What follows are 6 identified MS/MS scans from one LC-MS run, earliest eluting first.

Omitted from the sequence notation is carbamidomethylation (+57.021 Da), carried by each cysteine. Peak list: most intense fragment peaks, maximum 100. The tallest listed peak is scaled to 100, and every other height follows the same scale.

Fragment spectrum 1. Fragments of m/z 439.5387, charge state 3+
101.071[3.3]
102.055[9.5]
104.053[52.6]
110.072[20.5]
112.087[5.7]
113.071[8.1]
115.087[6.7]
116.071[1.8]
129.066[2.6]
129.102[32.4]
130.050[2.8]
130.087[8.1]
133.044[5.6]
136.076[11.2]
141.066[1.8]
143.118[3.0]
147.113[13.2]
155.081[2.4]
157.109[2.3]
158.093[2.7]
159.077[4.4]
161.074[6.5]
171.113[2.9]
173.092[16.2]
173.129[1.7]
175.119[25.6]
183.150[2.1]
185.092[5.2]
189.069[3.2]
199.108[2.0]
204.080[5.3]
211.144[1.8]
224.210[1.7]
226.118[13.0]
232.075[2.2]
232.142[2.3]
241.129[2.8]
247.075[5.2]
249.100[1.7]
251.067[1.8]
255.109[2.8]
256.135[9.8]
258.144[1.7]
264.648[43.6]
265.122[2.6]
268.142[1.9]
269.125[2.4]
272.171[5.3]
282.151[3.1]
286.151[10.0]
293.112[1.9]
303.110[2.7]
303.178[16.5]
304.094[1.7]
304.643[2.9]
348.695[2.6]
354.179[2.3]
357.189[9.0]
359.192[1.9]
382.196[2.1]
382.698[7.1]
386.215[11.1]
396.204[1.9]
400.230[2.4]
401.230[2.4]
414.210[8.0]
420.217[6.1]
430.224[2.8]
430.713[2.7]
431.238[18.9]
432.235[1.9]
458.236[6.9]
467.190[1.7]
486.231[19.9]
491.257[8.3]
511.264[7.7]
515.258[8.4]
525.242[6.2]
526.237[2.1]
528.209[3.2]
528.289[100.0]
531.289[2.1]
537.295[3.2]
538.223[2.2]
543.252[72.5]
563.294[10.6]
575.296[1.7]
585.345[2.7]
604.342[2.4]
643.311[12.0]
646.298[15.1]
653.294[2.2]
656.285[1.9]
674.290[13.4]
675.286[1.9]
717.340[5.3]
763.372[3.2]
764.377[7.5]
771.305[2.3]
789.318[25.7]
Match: REAEGMDPQQR
Match probability: 0.99
Modifications: none
Formula: C51H85N19O20S
Monoisotopic mass: 1315.5939 Da
Assigned peaks: immonium Q = 101.071, immonium E = 102.055, immonium M = 104.053, immonium R-NH3 = 112.087, y1-H2O = 157.109, y1-NH3 = 158.093, GM-CO internal = 161.074, y1 = 175.119, GM internal = 189.069, PQ internal = 226.118, MD internal = 247.075, y4-NH3 2+ = 256.135, y4 2+ = 264.648, b2-H2O = 268.142, b2-NH3 = 269.125, b2 = 286.151, y2 = 303.178, GMD internal = 304.094, PQQ internal = 354.179, b3 = 357.189, y3-NH3 = 414.210, y3 = 431.238, a4 = 458.236, b4 = 486.231, y4-NH3 = 511.264, a5 = 515.258, b5-H2O = 525.242, y4 = 528.289, b5 = 543.252, y5 = 643.311, a6 = 646.298, b6-H2O = 656.285, b6 = 674.290, b7-H2O = 771.305, b7 = 789.318

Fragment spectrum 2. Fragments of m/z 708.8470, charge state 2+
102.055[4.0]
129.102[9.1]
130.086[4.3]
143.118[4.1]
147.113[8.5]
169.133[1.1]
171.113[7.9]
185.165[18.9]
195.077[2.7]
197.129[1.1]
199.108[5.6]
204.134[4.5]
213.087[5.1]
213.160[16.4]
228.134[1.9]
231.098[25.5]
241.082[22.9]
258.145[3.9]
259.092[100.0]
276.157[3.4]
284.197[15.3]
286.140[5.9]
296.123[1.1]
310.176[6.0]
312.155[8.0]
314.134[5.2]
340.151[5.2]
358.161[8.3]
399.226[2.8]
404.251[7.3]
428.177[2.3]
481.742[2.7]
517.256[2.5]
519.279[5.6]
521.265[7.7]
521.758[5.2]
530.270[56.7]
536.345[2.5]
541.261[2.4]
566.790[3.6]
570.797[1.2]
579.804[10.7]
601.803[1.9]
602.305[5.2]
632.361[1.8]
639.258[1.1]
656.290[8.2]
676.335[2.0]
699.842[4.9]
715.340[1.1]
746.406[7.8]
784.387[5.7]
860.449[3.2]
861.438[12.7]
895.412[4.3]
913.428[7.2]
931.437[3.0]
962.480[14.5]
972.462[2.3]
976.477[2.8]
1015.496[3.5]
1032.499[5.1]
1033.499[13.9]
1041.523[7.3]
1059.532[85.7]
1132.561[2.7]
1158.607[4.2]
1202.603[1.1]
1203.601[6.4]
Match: EEVPTDNLDKEK
Match probability: 0.99
Modifications: none
Formula: C59H97N15O25
Monoisotopic mass: 1415.6780 Da
Assigned peaks: a1 = 102.055, y1-H2O = 129.102, y1-NH3 = 130.086, y1 = 147.113, VP-CO internal = 169.133, PT-CO internal = 171.113, VP internal = 197.129, PT internal = 199.108, NL internal = 228.134, a2 = 231.098, b2-H2O = 241.082, y2-H2O = 258.145, b2 = 259.092, y2 = 276.157, PTD-H2O internal = 296.123, PTD internal = 314.134, b3-H2O = 340.151, b3 = 358.161, y3 = 404.251, PTDN internal = 428.177, y8 2+ = 481.742, y4 = 519.279, y9-H2O 2+ = 521.265, y9-NH3 2+ = 521.758, y9 2+ = 530.270, PTDNL internal = 541.261, y10-H2O 2+ = 570.797, y10 2+ = 579.804, y5 = 632.361, PTDNLD internal = 656.290, parent-H2O 2+ = 699.842, y6 = 746.406, y7 = 861.438, y8 = 962.480, y9-H2O = 1041.523, y9 = 1059.532, y10 = 1158.607

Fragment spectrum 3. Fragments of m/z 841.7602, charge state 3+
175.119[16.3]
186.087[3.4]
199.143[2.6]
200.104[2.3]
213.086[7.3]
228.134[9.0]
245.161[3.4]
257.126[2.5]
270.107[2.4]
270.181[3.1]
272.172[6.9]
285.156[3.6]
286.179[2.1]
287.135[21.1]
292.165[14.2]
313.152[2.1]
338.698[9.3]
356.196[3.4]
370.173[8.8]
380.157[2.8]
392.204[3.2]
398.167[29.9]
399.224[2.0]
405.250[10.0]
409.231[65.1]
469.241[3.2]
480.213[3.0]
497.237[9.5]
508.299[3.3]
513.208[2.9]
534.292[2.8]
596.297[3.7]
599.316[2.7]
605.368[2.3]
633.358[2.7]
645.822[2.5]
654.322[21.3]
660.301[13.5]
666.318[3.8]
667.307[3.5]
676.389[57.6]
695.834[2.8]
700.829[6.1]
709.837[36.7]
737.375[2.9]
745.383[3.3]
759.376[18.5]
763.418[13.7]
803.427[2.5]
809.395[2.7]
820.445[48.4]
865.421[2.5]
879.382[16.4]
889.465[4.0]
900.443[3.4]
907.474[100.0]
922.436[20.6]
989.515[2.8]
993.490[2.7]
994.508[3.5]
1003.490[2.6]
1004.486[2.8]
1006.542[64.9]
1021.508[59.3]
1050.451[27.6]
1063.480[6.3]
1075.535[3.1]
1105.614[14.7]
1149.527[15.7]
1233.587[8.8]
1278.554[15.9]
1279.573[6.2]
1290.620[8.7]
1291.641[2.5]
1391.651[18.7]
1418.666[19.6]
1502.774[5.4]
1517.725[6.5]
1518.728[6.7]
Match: VGAQSGVAHDVPDGQVVSGSPAVPHR
Match probability: 0.99
Modifications: none
Formula: C107H171N35O36
Monoisotopic mass: 2522.2626 Da
Assigned peaks: y1 = 175.119, GQ internal = 186.087, VV internal = 199.143, AQ internal = 200.104, PD internal = 213.086, b3 = 228.134, GAQ internal = 257.126, PDG internal = 270.107, GQV internal = 285.156, VVS internal = 286.179, AQS internal = 287.135, GSPA internal = 313.152, y6 2+ = 338.698, b4 = 356.196, y3-NH3 = 392.204, PDGQ internal = 398.167, y3 = 409.231, PDGQV internal = 497.237, y4 = 508.299, b7 = 599.316, y6 = 676.389, b15-H2O 2+ = 700.829, b15 2+ = 709.837, b16 2+ = 759.376, y7 = 763.418, y8 = 820.445, y9-H2O = 889.465, y9 = 907.474, b10 = 922.436, y10-NH3 = 989.515, b11-H2O = 1003.490, b11-NH3 = 1004.486, y10 = 1006.542, b11 = 1021.508, y22-H2O 2+ = 1075.535, y11 = 1105.614, b13 = 1233.587, b14 = 1290.620, b15 = 1418.666, y15 = 1502.774, b16 = 1517.725, b16 M+1 = 1518.728

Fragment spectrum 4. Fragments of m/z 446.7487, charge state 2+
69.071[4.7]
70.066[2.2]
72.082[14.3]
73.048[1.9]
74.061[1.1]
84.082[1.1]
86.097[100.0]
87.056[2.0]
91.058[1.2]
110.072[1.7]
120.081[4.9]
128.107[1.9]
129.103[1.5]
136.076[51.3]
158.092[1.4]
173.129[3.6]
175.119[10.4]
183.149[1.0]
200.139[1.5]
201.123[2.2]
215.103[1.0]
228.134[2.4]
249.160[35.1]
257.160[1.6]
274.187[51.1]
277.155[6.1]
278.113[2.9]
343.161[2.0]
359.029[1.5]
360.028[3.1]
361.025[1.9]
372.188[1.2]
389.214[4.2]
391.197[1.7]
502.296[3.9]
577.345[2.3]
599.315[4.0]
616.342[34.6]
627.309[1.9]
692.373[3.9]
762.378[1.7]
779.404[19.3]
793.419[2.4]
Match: IYNLDVR
Match probability: 0.99
Modifications: none
Formula: C40H65N11O12
Monoisotopic mass: 891.4814 Da
Assigned peaks: immonium V = 72.082, immonium L/I = 86.097, immonium N = 87.056, immonium Y = 136.076, y1-NH3 = 158.092, y1 = 175.119, NL-CO internal = 200.139, DV internal = 215.103, NL internal = 228.134, a2 = 249.160, y2-NH3 = 257.160, y2 = 274.187, b2 = 277.155, YN internal = 278.113, NLD internal = 343.161, y3-NH3 = 372.188, y3 = 389.214, b3 = 391.197, y4 = 502.296, y5-NH3 = 599.315, y5 = 616.342, y6-NH3 = 762.378, y6 = 779.404

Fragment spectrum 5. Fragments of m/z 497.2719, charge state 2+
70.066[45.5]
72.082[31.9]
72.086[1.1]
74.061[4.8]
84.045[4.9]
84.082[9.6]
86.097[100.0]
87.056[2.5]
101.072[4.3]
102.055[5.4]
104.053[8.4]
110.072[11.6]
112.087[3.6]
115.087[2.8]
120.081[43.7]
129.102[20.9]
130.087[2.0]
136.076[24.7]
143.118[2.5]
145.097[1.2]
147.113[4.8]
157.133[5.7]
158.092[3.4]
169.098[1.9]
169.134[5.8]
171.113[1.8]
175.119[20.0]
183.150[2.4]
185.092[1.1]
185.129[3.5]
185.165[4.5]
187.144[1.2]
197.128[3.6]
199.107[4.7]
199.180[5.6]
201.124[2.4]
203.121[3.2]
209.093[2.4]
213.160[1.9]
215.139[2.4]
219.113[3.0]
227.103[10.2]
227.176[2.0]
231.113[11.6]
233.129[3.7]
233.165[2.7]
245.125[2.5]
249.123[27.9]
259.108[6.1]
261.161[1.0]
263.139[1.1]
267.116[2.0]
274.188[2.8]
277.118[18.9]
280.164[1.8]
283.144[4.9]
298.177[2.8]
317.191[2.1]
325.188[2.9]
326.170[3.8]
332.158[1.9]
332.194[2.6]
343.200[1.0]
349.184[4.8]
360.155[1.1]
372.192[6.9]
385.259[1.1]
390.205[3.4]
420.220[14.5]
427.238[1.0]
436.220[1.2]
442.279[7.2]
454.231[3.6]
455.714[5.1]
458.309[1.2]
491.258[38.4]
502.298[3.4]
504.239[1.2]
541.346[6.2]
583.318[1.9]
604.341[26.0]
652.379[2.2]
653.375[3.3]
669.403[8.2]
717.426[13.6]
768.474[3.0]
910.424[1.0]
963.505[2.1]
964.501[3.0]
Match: EFLLAASSR
Match probability: 0.99
Modifications: none
Formula: C44H72N12O14
Monoisotopic mass: 992.5291 Da
Assigned peaks: immonium E-H2O = 84.045, immonium L/I = 86.097, a1 = 102.055, immonium R-NH3 = 112.087, immonium F = 120.081, LA-CO internal = 157.133, y1-NH3 = 158.092, y1 = 175.119, LA internal = 185.129, LL-CO internal = 199.180, LL internal = 227.176, FL-CO internal = 233.165, y2-NH3 = 245.125, a2 = 249.123, b2-H2O = 259.108, FL internal = 261.161, b2 = 277.118, y3-NH3 = 332.158, LAAS internal = 343.200, y3 = 349.184, b3-H2O = 372.192, b3 = 390.205, y4 = 420.220, y5 = 491.258, y6 = 604.341, y7 = 717.426

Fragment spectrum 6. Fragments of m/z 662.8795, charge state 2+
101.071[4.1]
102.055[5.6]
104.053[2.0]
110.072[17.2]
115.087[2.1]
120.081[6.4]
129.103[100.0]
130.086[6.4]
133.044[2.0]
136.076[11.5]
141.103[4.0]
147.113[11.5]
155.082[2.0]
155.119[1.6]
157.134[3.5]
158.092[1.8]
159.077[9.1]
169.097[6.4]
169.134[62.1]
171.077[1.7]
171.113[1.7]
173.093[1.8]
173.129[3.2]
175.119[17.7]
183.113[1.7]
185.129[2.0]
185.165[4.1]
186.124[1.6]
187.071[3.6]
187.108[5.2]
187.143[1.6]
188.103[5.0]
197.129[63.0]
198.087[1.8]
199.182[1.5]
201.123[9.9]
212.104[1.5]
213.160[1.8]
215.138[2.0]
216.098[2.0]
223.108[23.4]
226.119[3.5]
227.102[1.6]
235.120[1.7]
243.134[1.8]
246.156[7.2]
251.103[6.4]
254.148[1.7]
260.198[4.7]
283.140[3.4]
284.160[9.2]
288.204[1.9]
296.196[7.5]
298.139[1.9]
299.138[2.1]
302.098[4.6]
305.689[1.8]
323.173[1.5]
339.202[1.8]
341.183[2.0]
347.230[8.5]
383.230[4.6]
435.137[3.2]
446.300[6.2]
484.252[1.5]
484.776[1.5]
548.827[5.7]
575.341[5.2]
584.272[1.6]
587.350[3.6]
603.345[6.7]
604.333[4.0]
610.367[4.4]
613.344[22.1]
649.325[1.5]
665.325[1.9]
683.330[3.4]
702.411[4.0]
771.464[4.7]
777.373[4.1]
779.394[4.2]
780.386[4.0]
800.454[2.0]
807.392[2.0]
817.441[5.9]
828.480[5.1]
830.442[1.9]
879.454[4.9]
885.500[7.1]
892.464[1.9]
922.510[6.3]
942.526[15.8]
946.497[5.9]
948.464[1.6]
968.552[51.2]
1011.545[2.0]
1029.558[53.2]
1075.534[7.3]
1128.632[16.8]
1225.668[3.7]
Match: VPVSGGGPVEVSLK
Match probability: 0.99
Modifications: none
Formula: C59H101N15O19
Monoisotopic mass: 1323.7398 Da
Assigned peaks: immonium E = 102.055, y1-H2O = 129.103, y1-NH3 = 130.086, y1 = 147.113, GP internal = 155.082, VS-H2O internal = 169.097, a2 = 169.134, SL-CO internal = 173.129, SL-H2O internal = 183.113, VS internal = 187.108, b2 = 197.129, SL internal = 201.123, GGP internal = 212.104, GPV internal = 254.148, y2 = 260.198, PVS internal = 284.160, b3 = 296.196, PVSG internal = 341.183, y3 = 347.230, b4 = 383.230, y4 = 446.300, y5 = 575.341, y13-H2O 2+ = 604.333, y13 2+ = 613.344, y7 = 771.464, y8 = 828.480, b10 = 879.454, y9 = 885.500, y10 = 942.526, y11-H2O = 1011.545, y11 = 1029.558, y12 = 1128.632, y13 = 1225.668

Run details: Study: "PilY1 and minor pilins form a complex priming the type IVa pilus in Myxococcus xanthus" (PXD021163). Taxonomy: Myxococcus xanthus DK 1622. Conditions of this sample: strain: DK1622 derivative. The proteins underwent trypsin digestion. Measurements were performed with Q Exactive as the instrument.